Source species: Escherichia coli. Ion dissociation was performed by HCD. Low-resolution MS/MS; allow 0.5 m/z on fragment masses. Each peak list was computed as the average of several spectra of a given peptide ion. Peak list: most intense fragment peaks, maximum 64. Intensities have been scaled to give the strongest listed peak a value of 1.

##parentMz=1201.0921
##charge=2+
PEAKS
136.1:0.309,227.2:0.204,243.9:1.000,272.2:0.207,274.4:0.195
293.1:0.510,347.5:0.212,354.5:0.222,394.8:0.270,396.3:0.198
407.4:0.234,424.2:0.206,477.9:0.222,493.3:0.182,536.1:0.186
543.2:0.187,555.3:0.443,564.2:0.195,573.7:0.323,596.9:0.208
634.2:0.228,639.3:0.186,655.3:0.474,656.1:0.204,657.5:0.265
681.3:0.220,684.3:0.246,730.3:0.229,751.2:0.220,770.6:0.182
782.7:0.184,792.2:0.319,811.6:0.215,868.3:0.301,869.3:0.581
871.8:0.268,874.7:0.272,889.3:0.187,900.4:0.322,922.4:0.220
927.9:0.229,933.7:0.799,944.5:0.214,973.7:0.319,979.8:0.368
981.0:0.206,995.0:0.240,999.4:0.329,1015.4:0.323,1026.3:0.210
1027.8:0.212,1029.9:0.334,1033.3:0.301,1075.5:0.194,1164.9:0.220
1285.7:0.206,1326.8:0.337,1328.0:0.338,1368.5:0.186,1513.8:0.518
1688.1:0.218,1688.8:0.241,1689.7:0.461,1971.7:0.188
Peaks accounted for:
- y5, 555.3
- y6 +E, 684.3
- y8 +SE, 900.4
- y9 +V, 999.4
- y12 +TIL, 1326.8
- y15(2+) +ASV, 792.2
- y18(2+) +PQG, 933.7
- b4, 536.1
- b8, 889.3
- b10 +SV, 1075.5
- y2-17 or b2-17, 227.2
- b2 or y2, 243.9
- imm. Y, 136.1
Candidate: QDYEPQGASVTILVSEEPVDPK (prob. 90%)
Molecular formula: C105H165N25O39 | Calculated monoisotopic mass: 2400.1697 Da | Protein: S-adenosylmethionine decarboxylase proenzyme (speD, P0A7F6) | Residues: 69-90 | Order not fixed by the main ion series: Q1-E4, P5-G7, S9-V10, T11-L13, S15-E16, P18-K22